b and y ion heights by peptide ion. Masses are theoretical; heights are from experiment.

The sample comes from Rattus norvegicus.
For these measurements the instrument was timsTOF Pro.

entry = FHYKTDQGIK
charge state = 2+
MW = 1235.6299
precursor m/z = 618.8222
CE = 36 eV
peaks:
260.197 27 [y2]
285.135 53 [b2]
317.218 42 [y3]
445.277 40 [y4]
448.198 83 [b3]
560.304 32 [y5]
576.293 35 [b4]
661.352 68 [y6]
677.341 15 [b5]
789.446 74 [y7]
792.367 38 [b6]
920.426 10 [b7]
952.510 100 [y8]
977.448 6 [b8]
1089.569 11 [y9]
1090.532 26 [b9]

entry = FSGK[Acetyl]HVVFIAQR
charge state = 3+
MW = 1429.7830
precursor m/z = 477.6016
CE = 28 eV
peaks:
235.108 64 [b2]
303.178 100 [y2]
374.215 37 [y3]
462.235 31 [b4]
485.285 96 [y8^2]
487.299 71 [y4]
570.338 30 [y9^2]
598.849 98 [y10^2]
599.294 69 [b5]
634.367 66 [y5]
642.365 68 [y11^2]
698.362 31 [b6]
733.436 51 [y6]
797.430 41 [b7]
832.504 84 [y7]
944.499 23 [b8]
969.563 37 [y8]

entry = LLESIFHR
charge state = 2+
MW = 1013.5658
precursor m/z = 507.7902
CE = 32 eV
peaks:
356.218 100 [b3]
459.246 43 [y3]
572.330 65 [y4]
659.362 99 [y5]
788.405 63 [y6]
901.489 51 [y7]

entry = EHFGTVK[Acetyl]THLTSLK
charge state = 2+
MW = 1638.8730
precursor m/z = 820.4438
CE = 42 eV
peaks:
260.197 39 [y2]
267.109 87 [b2]
347.229 58 [y3]
414.177 100 [b3]
448.277 53 [y4]
471.199 67 [b4]
561.361 56 [y5]
572.246 49 [b5]
671.315 81 [b6]
698.420 93 [y6]
799.467 43 [y7]
841.420 37 [b7]
942.468 49 [b8]
969.573 62 [y8]
1068.641 26 [y9]
1079.527 29 [b9]
1169.689 33 [y10]
1192.611 43 [b10]
1226.710 40 [y11]
1293.659 38 [b11]
1373.779 35 [y12]

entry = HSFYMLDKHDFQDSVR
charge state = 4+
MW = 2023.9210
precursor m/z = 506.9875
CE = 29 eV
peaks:
361.219 35 [y3]
372.167 47 [b3]
476.246 68 [y4]
502.233 42 [y8^2]
535.230 64 [b4]
566.281 100 [y9^2]
604.305 48 [y5]
623.794 99 [y10^2]
637.785 89 [b10^2]
666.270 27 [b5]
680.336 75 [y11^2]
711.319 37 [b11^2]
745.856 37 [y12^2]
751.373 29 [y6]
779.354 29 [b6]
827.388 44 [y13^2]
866.400 61 [y7]
894.381 61 [b7]
1003.459 16 [y8]
1131.554 33 [y9]

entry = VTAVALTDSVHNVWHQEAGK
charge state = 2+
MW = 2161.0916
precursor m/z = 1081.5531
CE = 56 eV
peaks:
532.273 100 [y5]
669.331 82 [y6]
771.425 58 [b8]
855.411 12 [y7]
858.457 64 [b9]
954.479 46 [y8]
1068.522 59 [y9]
1094.584 30 [b11]
1205.581 58 [y10]
1506.708 26 [y13]